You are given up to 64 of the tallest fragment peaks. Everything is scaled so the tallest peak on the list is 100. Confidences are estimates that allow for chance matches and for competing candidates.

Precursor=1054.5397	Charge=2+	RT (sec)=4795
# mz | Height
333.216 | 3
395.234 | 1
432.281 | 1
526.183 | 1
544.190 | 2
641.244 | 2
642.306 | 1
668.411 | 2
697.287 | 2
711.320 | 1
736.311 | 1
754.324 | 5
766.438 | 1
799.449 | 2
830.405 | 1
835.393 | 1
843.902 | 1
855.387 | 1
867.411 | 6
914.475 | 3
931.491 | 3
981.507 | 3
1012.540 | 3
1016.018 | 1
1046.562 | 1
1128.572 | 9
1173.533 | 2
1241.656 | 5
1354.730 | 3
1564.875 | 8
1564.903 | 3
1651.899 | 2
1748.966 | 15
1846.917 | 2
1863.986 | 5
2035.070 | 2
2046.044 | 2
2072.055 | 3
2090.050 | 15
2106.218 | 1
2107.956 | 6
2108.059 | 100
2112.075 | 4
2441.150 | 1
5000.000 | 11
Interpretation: EDDPSPIILDVDMHVVSVK (confident, 99%)
Monoisotopic mass: 2107.0507 Da; Precursor error: +6.7 ppm; Matched intensity: 72%; Bonds covered: 13 of 18; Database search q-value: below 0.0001
Ions assigned:
  333.22 y(3)
  432.28 y(4)
  668.41 y(6)
  799.45 y(7)
  914.48 y(8)
  1128.57 y(10)
  1241.66 y(11)
  1354.73 y(12)
  1564.88 y(14)
  1651.90 y(15)
  1748.97 y(16)
  1863.99 y(17)
  544.19 b(5)
  641.24 b(6)
  754.32 b(7)
  867.41 b(8)
  981.51 y(18)-17(2+)
  526.18 b(5)-18
  736.31 b(7)-18
  2108.06 parent

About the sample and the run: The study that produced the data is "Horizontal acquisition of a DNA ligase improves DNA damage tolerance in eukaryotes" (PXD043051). The sample was obtained from Adineta vaga. The sample: material: whole animal soluble protein extract. Enzyme: trypsin. Measurements were performed with timsTOF Pro as the instrument.